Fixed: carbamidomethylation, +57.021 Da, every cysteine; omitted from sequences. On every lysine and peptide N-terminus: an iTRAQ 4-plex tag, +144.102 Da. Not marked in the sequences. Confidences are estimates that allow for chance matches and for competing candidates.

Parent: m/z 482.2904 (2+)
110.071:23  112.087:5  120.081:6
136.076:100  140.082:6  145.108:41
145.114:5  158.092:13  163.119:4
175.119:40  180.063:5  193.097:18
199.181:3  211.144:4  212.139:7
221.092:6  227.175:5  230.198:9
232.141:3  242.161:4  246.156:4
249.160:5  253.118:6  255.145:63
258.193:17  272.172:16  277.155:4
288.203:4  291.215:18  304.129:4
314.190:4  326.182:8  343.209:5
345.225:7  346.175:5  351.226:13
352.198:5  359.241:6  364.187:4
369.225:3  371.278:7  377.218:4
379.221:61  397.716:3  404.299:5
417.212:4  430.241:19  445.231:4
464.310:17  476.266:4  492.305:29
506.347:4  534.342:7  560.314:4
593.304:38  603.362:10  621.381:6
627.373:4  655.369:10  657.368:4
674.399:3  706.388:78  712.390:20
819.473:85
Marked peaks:
Y immonium: 136.076
y6: 706.388
y2-NH3: 255.145
cleaved tag: 145.108
y1: 175.119
y5: 593.304
y4: 430.241
b1: 258.193
y2: 272.172
y1-NH3: 158.092
b4-H2O: 603.362
a1: 230.198
y3-NH3: 326.182
b2: 371.278
b3: 534.342
R-NH3 immonium: 112.087
y3: 343.209
int. LYS-H2O: 346.175
int. LY-CO: 249.160
int. LY: 277.155
int. LYS: 364.187
a3: 506.347
b5-H2O: 674.399
Leading candidate: ILYSAPR, 99%
Mods: only the fixed ones | Elemental formula: C42[13C]3H74N11[15N]O11 | Intensity explained: 53% | Backbone bonds with an ion: 6 of 6 | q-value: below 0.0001 | Protein match: Claudin-3 (Cldn3, Q9Z0G9) | Protein positions: 195-201 | Measured neutral mass: 962.566 Da | Residues the ladder does not order: none

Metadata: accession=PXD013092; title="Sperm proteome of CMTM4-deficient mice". Sample origin: Mus musculus. The sample: material: sperm; itraq mix: Cmtm4 knockout and wild type. Proteins were digested with trypsin. Source instrument: Q Exactive.